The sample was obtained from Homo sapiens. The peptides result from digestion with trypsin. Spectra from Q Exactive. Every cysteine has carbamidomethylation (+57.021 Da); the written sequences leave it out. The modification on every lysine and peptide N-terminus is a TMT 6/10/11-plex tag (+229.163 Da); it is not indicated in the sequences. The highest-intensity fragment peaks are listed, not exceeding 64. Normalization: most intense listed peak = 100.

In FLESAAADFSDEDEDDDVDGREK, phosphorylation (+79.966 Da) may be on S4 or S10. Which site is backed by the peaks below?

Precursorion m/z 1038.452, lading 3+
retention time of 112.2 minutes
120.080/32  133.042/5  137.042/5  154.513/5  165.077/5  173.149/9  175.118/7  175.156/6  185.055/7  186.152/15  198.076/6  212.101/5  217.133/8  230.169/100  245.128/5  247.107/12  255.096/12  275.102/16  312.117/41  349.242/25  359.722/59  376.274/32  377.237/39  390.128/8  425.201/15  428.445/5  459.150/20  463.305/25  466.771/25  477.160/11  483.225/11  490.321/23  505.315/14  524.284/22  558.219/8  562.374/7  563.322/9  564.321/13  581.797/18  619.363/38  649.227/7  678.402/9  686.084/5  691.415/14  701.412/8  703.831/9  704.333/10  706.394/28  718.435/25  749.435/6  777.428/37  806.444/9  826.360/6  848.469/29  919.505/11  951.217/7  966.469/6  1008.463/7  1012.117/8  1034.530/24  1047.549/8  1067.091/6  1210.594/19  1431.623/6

The fragment evidence, b4 at 706.394, b5 at 777.428 and b6 at 848.469, agrees with S10 but not with S4. The modification is on S10: FLESAAADFS(ph)DEDEDDDVDGREK.

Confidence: 0.99
Labelled peaks: 120.080 -> F immonium, 230.169 -> cleaved tag, 349.242 -> a1, 359.722 -> y4^2, 376.274 -> y1, 377.237 -> b1, 466.771 -> y6^2, 490.321 -> b2, 505.315 -> y2, 524.284 -> y7^2, 581.797 -> y8^2, 619.363 -> b3, 678.402 -> a4, 701.412 -> y4-NH3, 703.831 -> y10^2, 704.333 -> y10^2+i, 706.394 -> b4, 718.435 -> y4, 749.435 -> a5, 777.428 -> b5, 848.469 -> b6, 919.505 -> b7, 1034.530 -> b8, 1047.549 -> y7